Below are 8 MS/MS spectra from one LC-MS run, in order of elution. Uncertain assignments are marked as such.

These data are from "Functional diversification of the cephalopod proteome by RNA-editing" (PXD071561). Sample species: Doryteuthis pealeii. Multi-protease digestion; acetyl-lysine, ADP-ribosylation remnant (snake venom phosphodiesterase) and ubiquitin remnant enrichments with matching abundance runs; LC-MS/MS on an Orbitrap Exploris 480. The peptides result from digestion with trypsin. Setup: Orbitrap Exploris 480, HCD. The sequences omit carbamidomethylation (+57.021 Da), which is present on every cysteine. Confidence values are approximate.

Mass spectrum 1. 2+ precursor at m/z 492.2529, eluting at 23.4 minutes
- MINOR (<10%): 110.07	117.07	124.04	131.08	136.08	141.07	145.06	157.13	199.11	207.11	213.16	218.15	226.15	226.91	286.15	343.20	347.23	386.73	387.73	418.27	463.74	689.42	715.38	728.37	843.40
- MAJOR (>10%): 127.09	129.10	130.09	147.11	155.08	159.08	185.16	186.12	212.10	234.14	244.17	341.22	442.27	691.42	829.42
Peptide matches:
- GPNCLTPPK (0.99)
Chemical formula: C42H70N12O13S; Error: +0.7 ppm; From protein: Sodium/potassium-transporting ATPase subunit alpha (A4LAB2); Specificity: one end was not made by the enzyme; Order taken from the database: C4-L5
Explained peaks: a2+ (127.09), y1-H2O+ (129.10), y1-NH3+ (130.09), y1+ (147.11), b2+ (155.08), int. TP (199.11), int. PN (212.10), y2-H2O+ (226.15), y2+ (244.17), y3+ (341.22), y4+ (442.27), y8++ (463.74), y6+ (715.38), y7+ (829.42)

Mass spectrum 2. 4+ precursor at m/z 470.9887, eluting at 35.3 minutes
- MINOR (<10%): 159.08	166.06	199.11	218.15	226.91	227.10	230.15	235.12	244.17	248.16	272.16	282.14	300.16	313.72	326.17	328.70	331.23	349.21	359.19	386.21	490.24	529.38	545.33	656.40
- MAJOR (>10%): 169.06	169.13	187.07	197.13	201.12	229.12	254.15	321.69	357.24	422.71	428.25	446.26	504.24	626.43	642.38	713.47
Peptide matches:
- PHASVGTHGYM(ox)APEVLAK (0.85)
- something else (0.15)
Chemical formula: C83H129N23O25S; Error: +0.3 ppm; From protein: G protein-coupled receptor kinase (Q9N2R0); Order taken from the database: P1-H2, A3-G9, M11-A12, P13-V15, A17-K18
Explained peaks: y2-NH3+ (201.12), y2+ (218.15), b2+ (235.12), y6++ (328.70), y3+ (331.23), b9++ (422.71), b10++ (504.24), y6+ (656.40)

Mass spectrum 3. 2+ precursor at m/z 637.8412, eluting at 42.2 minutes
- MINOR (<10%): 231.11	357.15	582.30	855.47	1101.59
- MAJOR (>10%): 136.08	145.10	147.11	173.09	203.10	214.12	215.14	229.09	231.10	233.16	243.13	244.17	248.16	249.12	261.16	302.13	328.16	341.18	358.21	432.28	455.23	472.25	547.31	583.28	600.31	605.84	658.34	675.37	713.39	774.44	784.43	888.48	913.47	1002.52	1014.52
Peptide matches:
- TAVNNVQDALTK via the M+1 peak (0.99)
Chemical formula: C53H92N16O20; From protein: G protein-coupled receptor kinase (Q9N2R0); Order taken from the database: T1-A2, A9-L10
Explained peaks: a2+ (145.10), y1+ (147.11), b2+ (173.09), a3+ (244.17), y2+ (248.16), int. VNN (328.16), y4+ (432.28), y5+ (547.31), y6-NH3+ (658.34), y6+ (675.37), y7+ (774.44), y8+ (888.48), y9+ (1002.52), y10+ (1101.59)

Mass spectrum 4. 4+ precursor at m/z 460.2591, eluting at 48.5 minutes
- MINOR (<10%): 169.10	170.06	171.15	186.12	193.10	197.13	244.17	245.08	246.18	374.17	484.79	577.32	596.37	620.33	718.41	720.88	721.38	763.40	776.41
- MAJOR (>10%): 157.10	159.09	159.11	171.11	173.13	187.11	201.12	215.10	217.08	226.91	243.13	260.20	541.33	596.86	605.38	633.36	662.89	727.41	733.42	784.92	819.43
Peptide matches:
- AVVN(deam)EDPNARLIRELK (0.80)
- something else (0.20)
Explained peaks: b2+ (171.11), y2+ (260.20), y10-H2O++ (596.37), y10-NH3++ (596.86), y10++ (605.38), y11++ (662.89), y12-H2O++ (718.41), y12++ (727.41), y13-NH3++ (776.41), y13++ (784.92)

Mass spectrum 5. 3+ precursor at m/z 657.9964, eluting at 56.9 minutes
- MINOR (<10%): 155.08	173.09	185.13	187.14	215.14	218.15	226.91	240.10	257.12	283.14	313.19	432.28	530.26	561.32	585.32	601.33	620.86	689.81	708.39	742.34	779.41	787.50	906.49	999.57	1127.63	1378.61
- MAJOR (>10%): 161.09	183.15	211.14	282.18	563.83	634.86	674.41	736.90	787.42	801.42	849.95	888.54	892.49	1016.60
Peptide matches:
- PLALQAPCLHEPDYGYK (0.60)
- something else (0.40)
Explained peaks: a2+ (183.15), b2+ (211.14), b3+ (282.18), y4+ (530.26), y11++ (689.81), y6+ (742.34), y11+ (1378.61)

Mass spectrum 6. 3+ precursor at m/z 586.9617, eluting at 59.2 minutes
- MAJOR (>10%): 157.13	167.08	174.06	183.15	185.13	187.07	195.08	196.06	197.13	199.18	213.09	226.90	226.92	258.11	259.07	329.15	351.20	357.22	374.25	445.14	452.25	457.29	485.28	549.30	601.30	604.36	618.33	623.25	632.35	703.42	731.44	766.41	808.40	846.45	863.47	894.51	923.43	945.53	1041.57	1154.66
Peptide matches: no reliable match

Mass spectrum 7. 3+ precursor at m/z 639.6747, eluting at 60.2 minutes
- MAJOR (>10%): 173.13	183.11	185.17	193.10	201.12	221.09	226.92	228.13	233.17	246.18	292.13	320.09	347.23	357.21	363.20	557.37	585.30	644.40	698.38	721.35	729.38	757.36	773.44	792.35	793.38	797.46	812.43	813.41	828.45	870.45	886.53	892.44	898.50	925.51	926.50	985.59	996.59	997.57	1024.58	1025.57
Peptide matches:
- LNVRAEELVVGDM(ox)VEVK via the M+1 peak (0.40)
- LN(deam)VRAEELVVGDM(ox)VEVK (0.10)
- something else (0.50)
Either deamidation, or the instrument picked a heavier isotope.
Explained peaks, taking the likeliest candidate: b2+ (228.13), y2+ (246.18), int. GDM(ox) (320.09), y3-H2O+ (357.21), y7-CH4SO+ (729.38), y7+ (793.38), b7+ (812.43), y8-CH4SO+ (828.45), y8+ (892.44), b8+ (925.51), a9+ (996.59), b9+ (1024.58)

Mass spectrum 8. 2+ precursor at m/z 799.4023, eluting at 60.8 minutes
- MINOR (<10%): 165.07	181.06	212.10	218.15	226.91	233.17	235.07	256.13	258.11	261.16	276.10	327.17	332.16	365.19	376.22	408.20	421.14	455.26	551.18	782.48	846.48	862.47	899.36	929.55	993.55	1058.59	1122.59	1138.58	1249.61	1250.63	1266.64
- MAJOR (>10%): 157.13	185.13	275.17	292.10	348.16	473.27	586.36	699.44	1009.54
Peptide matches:
- LAM(diox)QEFM(ox)ILPTGAK (0.90)
Chemical formula: C70H116N16O22S2; Error: +0.6 ppm; From protein: Enolase (O02654); Order taken from the database: L1-A2, A13-K14
Explained peaks: a2+ (157.13), b2+ (185.13), y2+ (218.15), int. AM(diox) (235.07), int. PTG (256.13), int. QE (258.11), y3+ (275.17), int. M(diox)Q (292.10), int. PTGA (327.17), b3+ (348.16), y4+ (376.22), int. FM(ox)I (408.20), int. M(diox)QE (421.14), y5-H2O+ (455.26), y5+ (473.27), y6+ (586.36), y7+ (699.44), y8-CH4SO+ (782.48), y8+ (846.48), b7+ (899.36), y9-CH4SO+ (929.55), y9+ (993.55), y10-CH4SO+ (1058.59), y10+ (1122.59)